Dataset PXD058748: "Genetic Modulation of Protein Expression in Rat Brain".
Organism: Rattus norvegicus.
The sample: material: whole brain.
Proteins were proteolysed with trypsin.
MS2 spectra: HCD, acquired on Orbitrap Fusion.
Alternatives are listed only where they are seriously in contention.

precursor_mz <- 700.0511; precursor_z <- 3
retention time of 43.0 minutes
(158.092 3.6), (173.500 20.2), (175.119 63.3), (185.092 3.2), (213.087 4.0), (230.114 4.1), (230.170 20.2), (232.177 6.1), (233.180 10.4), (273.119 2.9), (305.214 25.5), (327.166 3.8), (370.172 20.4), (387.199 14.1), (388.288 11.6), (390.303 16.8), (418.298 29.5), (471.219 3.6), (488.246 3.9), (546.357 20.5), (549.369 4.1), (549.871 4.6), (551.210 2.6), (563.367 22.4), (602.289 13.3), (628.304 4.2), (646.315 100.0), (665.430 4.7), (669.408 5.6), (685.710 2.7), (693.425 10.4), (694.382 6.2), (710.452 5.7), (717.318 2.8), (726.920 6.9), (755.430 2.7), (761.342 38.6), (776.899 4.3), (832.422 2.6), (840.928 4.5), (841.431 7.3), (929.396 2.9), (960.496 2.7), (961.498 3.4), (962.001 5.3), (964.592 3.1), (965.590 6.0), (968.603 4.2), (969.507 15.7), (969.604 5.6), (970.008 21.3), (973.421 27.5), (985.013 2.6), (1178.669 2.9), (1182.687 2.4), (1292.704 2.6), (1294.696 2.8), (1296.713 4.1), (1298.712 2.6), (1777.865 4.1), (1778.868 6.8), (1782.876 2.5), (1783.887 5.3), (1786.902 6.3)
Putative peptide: [TMTpro]-IQFK[TMTpro]PDDGTTPDR (99%)
Chemical formula: C80[13C]14H150N20[15N]4O29 | Share of listed intensity explained: 67% | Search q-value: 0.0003 | Source protein: Far upstream element-binding protein 1 (Fubp1, Q32PX7) | Location: 304-316
Assigned peaks:
(158.092 3.6) <y1-17>, (173.500 20.2) <unassigned>, (175.119 63.3) <y1>, (185.092 3.2) <internal-PD-28>, (213.087 4.0) <internal-PD>, (230.114 4.1) <unassigned>, (230.170 20.2) <unassigned>, (232.177 6.1) <unassigned>, (233.180 10.4) <unassigned>, (273.119 2.9) <y2-17>, (305.214 25.5) <intact tag>, (327.166 3.8) <unassigned>, (370.172 20.4) <y3-17>, (387.199 14.1) <y3>, (388.288 11.6) <unassigned>, (390.303 16.8) <a1>, (418.298 29.5) <b1>, (471.219 3.6) <y4-17>, (488.246 3.9) <y4>, (546.357 20.5) <b2>, (549.369 4.1) <unassigned>, (549.871 4.6) <unassigned>, (551.210 2.6) <unassigned>, (563.367 22.4) <b4(2+)>, (602.289 13.3) <unassigned>, (628.304 4.2) <y6-18>, (646.315 100.0) <y6>, (665.430 4.7) <a3>, (669.408 5.6) <b6(2+)>, (685.710 2.7) <unassigned>, (693.425 10.4) <b3>, (694.382 6.2) <prec-17(3+)>, (710.452 5.7) <unassigned>, (717.318 2.8) <unassigned>, (726.920 6.9) <b7(2+)>, (755.430 2.7) <b8(2+)>, (761.342 38.6) <y7>, (776.899 4.3) <y11(2+)>, (832.422 2.6) <y12-17(2+)>, (840.928 4.5) <y12(2+)>, (841.431 7.3) <y12(2+) M+1>, (929.396 2.9) <unassigned>, (960.496 2.7) <unassigned>, (961.498 3.4) <unassigned>, (962.001 5.3) <unassigned>, (964.592 3.1) <unassigned>, (965.590 6.0) <unassigned>, (968.603 4.2) <unassigned>, (969.507 15.7) <unassigned>, (969.604 5.6) <unassigned>, (970.008 21.3) <unassigned>, (973.421 27.5) <y9>, (985.013 2.6) <unassigned>, (1178.669 2.9) <unassigned>, (1182.687 2.4) <unassigned>, (1292.704 2.6) <unassigned>, (1294.696 2.8) <unassigned>, (1296.713 4.1) <unassigned>, (1298.712 2.6) <unassigned>, (1777.865 4.1) <unassigned>, (1778.868 6.8) <unassigned>, (1782.876 2.5) <unassigned>, (1783.887 5.3) <unassigned>, (1786.902 6.3) <unassigned>